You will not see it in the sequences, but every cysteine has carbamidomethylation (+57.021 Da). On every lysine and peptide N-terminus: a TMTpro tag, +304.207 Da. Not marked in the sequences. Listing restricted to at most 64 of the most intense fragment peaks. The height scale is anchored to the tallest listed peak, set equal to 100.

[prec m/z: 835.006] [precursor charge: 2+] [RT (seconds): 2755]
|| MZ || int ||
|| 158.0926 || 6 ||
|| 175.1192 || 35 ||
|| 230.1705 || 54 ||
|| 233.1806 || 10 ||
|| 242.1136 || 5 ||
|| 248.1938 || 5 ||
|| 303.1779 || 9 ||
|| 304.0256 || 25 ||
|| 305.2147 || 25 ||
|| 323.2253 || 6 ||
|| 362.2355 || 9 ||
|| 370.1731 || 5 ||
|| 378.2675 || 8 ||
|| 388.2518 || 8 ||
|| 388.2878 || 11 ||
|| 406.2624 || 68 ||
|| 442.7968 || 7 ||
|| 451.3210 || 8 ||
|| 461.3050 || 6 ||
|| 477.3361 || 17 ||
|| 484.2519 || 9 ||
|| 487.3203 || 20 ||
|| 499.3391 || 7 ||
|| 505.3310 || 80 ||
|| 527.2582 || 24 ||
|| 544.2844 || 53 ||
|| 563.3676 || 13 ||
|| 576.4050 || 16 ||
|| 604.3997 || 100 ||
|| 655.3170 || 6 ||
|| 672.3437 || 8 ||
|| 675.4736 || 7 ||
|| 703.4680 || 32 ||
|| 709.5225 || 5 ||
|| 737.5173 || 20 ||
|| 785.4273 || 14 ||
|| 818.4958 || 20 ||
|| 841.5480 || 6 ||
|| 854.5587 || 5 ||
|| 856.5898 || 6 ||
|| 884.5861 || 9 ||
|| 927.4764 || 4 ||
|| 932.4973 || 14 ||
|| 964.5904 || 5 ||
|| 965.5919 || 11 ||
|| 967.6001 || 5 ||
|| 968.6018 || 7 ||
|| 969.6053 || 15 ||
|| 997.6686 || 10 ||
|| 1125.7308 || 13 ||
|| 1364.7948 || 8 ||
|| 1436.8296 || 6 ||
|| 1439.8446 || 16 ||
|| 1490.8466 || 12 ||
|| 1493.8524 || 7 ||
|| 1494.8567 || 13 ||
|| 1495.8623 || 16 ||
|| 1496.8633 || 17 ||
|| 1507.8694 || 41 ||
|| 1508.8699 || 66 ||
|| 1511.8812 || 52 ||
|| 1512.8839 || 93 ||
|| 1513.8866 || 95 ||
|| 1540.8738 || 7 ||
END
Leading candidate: KFLQPGSQR, 99%
Modified residues: only the fixed ones; Cleavages seen: 6 of 8; Observed mass: 1667.997 Da; Order not shown by the fragments: P5-S7
Peak labels:
175.1192 y1+
303.1779 y2+
544.2844 y5+
672.3437 y6+
785.4273 y7+
932.4973 y8+
737.5173 b1+
884.5861 b2+
997.6686 b3+
1125.7308 b4+
563.3676 b4++
158.0926 y1-NH3+
527.2582 y5-NH3+
655.3170 y6-NH3+
709.5225 a1+
856.5898 a2+
305.2147 cleaved tag

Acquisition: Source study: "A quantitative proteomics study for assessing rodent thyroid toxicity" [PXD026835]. Sample species: Rattus norvegicus. Digestion protease: trypsin. Acquired on Q Exactive HF with HCD.